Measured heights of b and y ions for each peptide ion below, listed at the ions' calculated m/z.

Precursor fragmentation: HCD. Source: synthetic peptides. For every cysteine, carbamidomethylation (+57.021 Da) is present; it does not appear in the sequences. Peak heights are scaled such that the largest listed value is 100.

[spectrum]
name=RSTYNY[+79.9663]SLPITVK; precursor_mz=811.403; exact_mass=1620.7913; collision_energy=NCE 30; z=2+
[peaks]
147.113 27 <y1>
244.140 6 <b2>
246.181 20 <y2>
345.188 2 <b3>
347.229 37 <y3>
433.166 6 <b6 2+>
476.682 2 <b7 2+>
508.251 3 <b4>
533.224 4 <b8 2+>
557.366 32 <y5>
581.750 7 <b9 2+>
622.294 2 <b5>
688.816 6 <b11 2+>
865.324 2 <b6>
952.356 13 <b7>
1065.440 100 <b8>
1275.577 26 <b10>
1376.625 6 <b11>
1378.665 2 <y11>
1475.693 2 <b12>

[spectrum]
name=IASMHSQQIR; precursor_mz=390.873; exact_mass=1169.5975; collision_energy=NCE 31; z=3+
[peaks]
175.119 19 <y1>
185.128 10 <b2>
288.203 5 <y2>
384.709 68 <y6 2+>
416.262 11 <y3>
450.229 19 <y7 2+>
493.745 29 <y8 2+>
529.264 58 <y9 2+>
544.320 28 <y4>
631.352 100 <y5>
768.411 50 <y6>
899.452 8 <y7>

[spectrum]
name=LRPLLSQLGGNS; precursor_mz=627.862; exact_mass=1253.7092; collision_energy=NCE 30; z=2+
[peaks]
106.050 8 <y1>
220.093 26 <y2>
270.192 53 <b2>
277.114 12 <y3>
334.136 20 <y4>
340.726 4 <b6 2+>
404.756 13 <b7 2+>
447.220 19 <y5>
461.298 16 <b8 2+>
480.329 14 <b4>
489.808 17 <b9 2+>
518.319 9 <b10 2+>
575.341 6 <b11 2+>
593.413 67 <b5>
662.310 10 <y7>
680.445 22 <b6>
775.394 5 <y8>
808.504 100 <b7>
921.588 88 <b8>
978.609 49 <b9>
985.531 28 <y10>
1035.631 48 <b10>
1149.674 5 <b11>